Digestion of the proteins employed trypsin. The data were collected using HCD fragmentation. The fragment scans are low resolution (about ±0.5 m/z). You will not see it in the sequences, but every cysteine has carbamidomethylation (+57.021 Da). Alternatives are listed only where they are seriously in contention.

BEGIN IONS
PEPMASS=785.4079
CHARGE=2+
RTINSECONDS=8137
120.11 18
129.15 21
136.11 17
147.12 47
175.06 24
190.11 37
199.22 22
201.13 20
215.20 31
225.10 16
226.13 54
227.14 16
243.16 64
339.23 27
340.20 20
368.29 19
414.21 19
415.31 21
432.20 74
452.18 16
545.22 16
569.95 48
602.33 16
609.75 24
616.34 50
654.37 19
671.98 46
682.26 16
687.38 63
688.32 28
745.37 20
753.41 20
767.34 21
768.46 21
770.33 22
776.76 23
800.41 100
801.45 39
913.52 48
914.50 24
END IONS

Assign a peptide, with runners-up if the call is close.
[Acetyl]-M[Oxidation]QNPQILAALQER
Estimated confidence: 0.99

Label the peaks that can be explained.
800.41 -> y7 | 432.20 -> y3 | 687.38 -> y6 | 616.34 -> y5 | 569.95 -> y10²⁺ | 913.52 -> y8 | 801.45 -> y7 iso1 | 190.11 -> b1 | 688.32 -> y6 iso1 | 175.06 -> y1 | 914.50 -> y8 iso1 | 770.33 -> b6 | 414.21 -> y3-H2O or b3-H2O | 545.22 -> y4

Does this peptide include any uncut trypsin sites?
Missed sites: 0.

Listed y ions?
y1, y3, y4, y5, y6, y7, y8 and y10.